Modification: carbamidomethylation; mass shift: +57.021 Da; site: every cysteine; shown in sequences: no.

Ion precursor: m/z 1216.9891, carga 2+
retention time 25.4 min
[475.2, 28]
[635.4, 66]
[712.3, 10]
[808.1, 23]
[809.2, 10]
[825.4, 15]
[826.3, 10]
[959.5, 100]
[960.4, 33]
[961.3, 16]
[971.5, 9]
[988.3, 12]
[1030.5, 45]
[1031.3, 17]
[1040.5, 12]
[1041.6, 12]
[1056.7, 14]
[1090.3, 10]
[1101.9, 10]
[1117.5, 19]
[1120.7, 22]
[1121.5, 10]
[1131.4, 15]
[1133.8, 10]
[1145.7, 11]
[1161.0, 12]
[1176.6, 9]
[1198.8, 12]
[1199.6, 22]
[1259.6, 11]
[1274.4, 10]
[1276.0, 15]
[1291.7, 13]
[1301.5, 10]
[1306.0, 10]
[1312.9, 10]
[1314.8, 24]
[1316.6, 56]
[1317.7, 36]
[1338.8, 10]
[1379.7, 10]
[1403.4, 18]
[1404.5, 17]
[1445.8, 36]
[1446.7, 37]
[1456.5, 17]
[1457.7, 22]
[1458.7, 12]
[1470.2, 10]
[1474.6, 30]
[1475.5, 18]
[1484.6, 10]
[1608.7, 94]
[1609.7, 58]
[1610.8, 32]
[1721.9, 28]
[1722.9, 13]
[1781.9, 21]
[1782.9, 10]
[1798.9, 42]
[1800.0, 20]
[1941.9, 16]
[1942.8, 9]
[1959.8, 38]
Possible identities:
#1 CGNCGYIYEGNDAPQVCPACK	0.99
Elemental formula: C99H149N29O35S4
Calculated monoisotopic mass: 2431.9654 Da
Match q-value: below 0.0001
Protein match: Rubrerythrin family protein (B2M23_00375, A0AAC9QQV6)
Location: 164-184
Organism: Eubacterium limosum
Order not fixed by the main ion series: C1-C4, G5-Y6, P14-V16, C17-K21
Explained peaks:
635.4 y5
959.5 y8
1030.5 y9
1145.7 y10
1259.6 y11
1316.6 y12
1445.8 y13
1608.7 y14
1721.9 y15
1941.9 y17
712.3 b6
825.4 b7
988.3 b8
1117.5 b9
1474.6 b13
1798.9 b16
1456.5 b13-H2O
475.2 y4 or b4-NH3
971.5 b8-NH3 or y17++
826.3 b7 M+1
960.4 y8 M+1
1031.3 y9 M+1
1317.7 y12 M+1
1475.5 b13 M+1
1609.7 y14 M+1
1722.9 y15 M+1
1800.0 b16 M+1
1942.8 y17 M+1

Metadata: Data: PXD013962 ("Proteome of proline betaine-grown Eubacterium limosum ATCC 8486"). The biological material was derived from Eubacterium limosum. Conditions of this sample: strain: ATCC 8486; material: cells; medium: defined medium with 50 mM proline betaine; treatment: growth substrate proline betaine. Digestion protease: trypsin. Mass spectrometer: Orbitrap Fusion. Low-resolution MS/MS; allow 0.5 m/z on fragment masses.